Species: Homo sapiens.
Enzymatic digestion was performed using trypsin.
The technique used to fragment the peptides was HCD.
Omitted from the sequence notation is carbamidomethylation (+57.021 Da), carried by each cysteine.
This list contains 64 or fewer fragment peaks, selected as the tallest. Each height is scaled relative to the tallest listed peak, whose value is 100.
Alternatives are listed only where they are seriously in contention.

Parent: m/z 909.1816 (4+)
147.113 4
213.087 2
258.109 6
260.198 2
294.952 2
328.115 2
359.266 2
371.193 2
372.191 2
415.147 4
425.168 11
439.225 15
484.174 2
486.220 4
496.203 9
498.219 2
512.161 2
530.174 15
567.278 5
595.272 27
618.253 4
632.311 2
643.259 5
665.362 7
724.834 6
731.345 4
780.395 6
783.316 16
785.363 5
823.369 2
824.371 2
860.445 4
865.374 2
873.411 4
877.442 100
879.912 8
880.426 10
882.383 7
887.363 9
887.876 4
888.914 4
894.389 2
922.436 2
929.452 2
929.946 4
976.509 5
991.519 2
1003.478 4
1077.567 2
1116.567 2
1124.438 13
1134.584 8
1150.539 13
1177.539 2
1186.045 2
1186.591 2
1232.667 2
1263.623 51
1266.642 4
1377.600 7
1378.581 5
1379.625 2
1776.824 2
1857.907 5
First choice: GTNVMVTHYFLPPDDAVPSDDDLGTVPDYNQLK
Est. probability: 90%
Calculated mass: 3632.6981 Da
Matched intensity: 71%
Bond coverage: 14 of 32
Protein: Host cell factor 1 (HCFC1, P51610)
Taxon: Homo sapiens
Residues whose order the peaks leave open: G1-V4, M5-Y9, P12-A16, P18-L23, Y29-Q31
Annotation:
y1 +K	147.113
y2 +L	260.198
y5 +YNQ	665.362
y6 +D	780.395
y7 +P	877.442
y7^2	439.225
y8 +V	976.509
y9 +T	1077.567
y10 +G	1134.584
y16	1776.824
y16^2	888.914
y22^2	1186.045
b4	372.191
b9	1003.478
b10 +F	1150.539
b11 +L	1263.623
b11^2	632.311
b16^2	879.912
b17 +V	1857.907
b17^2	929.452
y10-H2O	1116.567
y17-NH3^2	929.946
y22-NH3^2	1177.539
b8-NH3	823.369
internal PD	213.087
internal PDD	328.115
internal PSDD	415.147
internal PPDD	425.168
internal PPDDA	496.203
internal PDDAV	498.219
internal PSDDD	530.174
internal PPDDAV	595.272
internal PDYNQ	618.253
internal PSDDDL	643.259